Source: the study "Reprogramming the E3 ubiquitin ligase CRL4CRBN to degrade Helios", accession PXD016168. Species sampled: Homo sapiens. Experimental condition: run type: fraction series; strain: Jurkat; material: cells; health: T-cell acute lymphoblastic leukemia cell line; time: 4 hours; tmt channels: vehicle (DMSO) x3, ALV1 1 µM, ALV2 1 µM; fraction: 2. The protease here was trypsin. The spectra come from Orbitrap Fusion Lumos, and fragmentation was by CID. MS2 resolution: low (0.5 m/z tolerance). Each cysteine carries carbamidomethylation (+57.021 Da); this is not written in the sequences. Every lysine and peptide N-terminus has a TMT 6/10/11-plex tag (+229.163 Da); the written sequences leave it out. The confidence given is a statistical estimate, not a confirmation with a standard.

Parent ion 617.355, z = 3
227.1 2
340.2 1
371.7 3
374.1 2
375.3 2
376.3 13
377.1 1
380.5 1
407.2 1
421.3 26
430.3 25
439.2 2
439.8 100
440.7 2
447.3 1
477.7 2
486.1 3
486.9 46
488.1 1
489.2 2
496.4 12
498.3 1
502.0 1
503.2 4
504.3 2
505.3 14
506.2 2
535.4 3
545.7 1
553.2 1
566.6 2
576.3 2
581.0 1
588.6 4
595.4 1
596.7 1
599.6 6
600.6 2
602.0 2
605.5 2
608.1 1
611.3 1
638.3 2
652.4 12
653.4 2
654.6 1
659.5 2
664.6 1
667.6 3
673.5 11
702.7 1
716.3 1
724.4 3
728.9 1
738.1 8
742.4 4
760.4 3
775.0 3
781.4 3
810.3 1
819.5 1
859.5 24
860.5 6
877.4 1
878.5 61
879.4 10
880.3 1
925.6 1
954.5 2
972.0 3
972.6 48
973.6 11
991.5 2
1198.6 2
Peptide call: MQLGTVLPEFEK
Confidence: confident, 99%
Modified residues: only the fixed ones; Molecular formula: C79[13C]8H142N16[15N]2O23S; Theoretical neutral mass: 1849.0425 Da; Bond coverage: 8 of 11
Peaks accounted for: y1 at 376.3, y2 at 505.3, y3 at 652.4, y4 at 781.4, y5 at 878.5, y5^2 at 439.8, y6 at 991.5, y6^2 at 496.4, b4 at 659.5, b5 at 760.4, b6 at 859.5, b6^2 at 430.3, b7 at 972.6, b7^2 at 486.9, b8^2 at 535.4, b10^2 at 673.5, b11^2 at 738.1, b5-18 at 742.4, b6-18^2 at 421.3, b7-18 at 954.5, y1+i at 377.1, y2+i at 506.2, y3+i at 653.4, y5+i at 879.4, b7+i at 973.6